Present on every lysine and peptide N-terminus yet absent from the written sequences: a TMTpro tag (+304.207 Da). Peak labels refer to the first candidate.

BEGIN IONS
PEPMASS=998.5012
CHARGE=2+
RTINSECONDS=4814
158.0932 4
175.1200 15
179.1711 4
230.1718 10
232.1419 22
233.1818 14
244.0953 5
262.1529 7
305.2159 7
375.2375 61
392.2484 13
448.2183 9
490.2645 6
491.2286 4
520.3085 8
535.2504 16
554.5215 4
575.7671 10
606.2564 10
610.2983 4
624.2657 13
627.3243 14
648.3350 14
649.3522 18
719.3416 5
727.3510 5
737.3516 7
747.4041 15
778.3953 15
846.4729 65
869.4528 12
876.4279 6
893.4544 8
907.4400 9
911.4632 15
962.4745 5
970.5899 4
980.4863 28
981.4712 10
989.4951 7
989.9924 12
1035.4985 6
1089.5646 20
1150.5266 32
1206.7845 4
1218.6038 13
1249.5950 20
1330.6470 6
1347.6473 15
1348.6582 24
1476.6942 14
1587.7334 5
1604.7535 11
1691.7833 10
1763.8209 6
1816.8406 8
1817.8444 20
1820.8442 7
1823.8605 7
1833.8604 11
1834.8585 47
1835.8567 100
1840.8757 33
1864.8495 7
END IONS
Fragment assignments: 175.1200 (y1); 232.1419 (y2); 448.2183 (y4); 535.2504 (y5); 648.3350 (y6); 747.4041 (y7); 846.4729 (y8); 1089.5646 (y10); 1218.6038 (y11); 1347.6473 (y12); 1476.6942 (y13); 1604.7535 (y14); 392.2484 (b1); 520.3085 (b2); 649.3522 (b3); 778.3953 (b4); 907.4400 (b5); 1035.4985 (b6); 1150.5266 (b7); 1249.5950 (b8); 1348.6582 (b9); 158.0932 (y1-NH3); 1587.7334 (y14-NH3); 1330.6470 (b9-H2O); 989.4951 (parent-H2O 2+); 989.9924 (parent-NH3 2+); 244.0953 (int QD); 305.2159 (whole tag)
Top candidate: SQEEEQDVVLSSEGR
Probability correct: 99%
Other possibilities: none in contention
Modified residues: only the fixed ones; Elemental formula: C75[13C]7H135N21[15N]2O34; Theoretical neutral mass: 1994.9717 Da; Precursor error: +8.1 ppm; Bonds covered: 13 of 14; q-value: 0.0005; Organism: Mus musculus; Measured neutral mass: 1994.988 Da; Order taken from the database: S12-E13

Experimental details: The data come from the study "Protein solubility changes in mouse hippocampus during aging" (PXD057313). Taxon: Mus musculus. Conditions of this sample: run type: fraction series; material: hippocampus; fraction: 9. The digestion used trypsin. For these measurements the instrument was Orbitrap Exploris 480 and fragmentation was done by HCD.